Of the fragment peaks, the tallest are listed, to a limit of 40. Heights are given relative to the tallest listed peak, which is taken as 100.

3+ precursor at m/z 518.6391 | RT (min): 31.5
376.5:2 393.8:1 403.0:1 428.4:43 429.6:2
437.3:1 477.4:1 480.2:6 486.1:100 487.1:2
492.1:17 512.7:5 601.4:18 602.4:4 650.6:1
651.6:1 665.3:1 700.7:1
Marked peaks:
m/z 601.4: y3 +PQK(tmt)
m/z 428.4: b4-H3PO4 2+
m/z 486.1: precursor-H3PO4 3+
m/z 602.4: y3 isotope
Match: (tmt)-AQK(tmt)S(ph)PQK(tmt)
Estimated confidence: probable
Next best: -
Mods: a TMT 6/10/11-plex tag on the N-terminus, a TMT 6/10/11-plex tag on K3, phosphorylation on S4 and a TMT 6/10/11-plex tag on K7 | Formula: C57[13C]12H120N14[15N]3O20P | Calculated monoisotopic mass: 1552.8947 Da | Error: +0.5 ppm | Share of listed intensity explained: 79% | Cleavages seen: 1 of 6 | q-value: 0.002 | From protein: Band 4.1-like protein 1 (Epb41l1, Q9Z2H5) | Species: Mus musculus | Measured neutral mass: 1552.895 Da | Residues whose order the peaks leave open: A1-S4, P5-K7

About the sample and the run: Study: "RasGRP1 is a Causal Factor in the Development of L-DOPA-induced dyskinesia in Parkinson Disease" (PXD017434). Organism of origin: Mus musculus. Recorded for this sample: material: striatum; treatment: L-DOPA; extract: phosphopeptide enrichment (Fe-NTA). The proteins had been digested by trypsin. Instrument: Orbitrap Fusion; fragmentation: CID. Fragments were measured at unit resolution, so match them within 0.5 m/z.